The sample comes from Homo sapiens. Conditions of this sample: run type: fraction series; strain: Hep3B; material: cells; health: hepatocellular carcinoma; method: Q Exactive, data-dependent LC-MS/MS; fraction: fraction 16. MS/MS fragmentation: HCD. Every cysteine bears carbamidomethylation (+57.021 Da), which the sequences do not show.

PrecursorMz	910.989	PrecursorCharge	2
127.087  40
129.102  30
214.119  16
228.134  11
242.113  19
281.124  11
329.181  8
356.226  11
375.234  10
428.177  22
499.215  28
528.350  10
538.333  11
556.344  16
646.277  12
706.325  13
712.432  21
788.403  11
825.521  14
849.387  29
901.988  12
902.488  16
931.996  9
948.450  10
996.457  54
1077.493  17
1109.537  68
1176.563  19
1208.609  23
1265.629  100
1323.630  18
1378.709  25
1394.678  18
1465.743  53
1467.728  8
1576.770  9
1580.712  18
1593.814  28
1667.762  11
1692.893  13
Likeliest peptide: KVQSLGVLFCQGEVTR (confidence 99%)
Mods: only the fixed ones
Formula: C79H133N23O24S
Monoisotopic mass: 1819.9615 Da
Explained intensity: 62%
Taxon: Homo sapiens
Order not fixed by the main ion series: K1-V2, C10-E13, V14-R16
Ions assigned:
m/z 1265.629: y11
m/z 1109.537: y9
m/z 996.457: y8
m/z 1465.743: y13
m/z 849.387: y7
m/z 1593.814: y14
m/z 1378.709: y12
m/z 1208.609: y10
m/z 712.432: b7
m/z 556.344: b5
m/z 902.488: parent-18^2 M+1
m/z 825.521: b8
m/z 901.988: parent-18^2
m/z 228.134: VQ internal
m/z 356.226: b3
m/z 788.403: y14-18^2
m/z 538.333: b5-18
m/z 375.234: y3
m/z 528.350: a5
m/z 1576.770: y14-17
m/z 329.181: QSL internal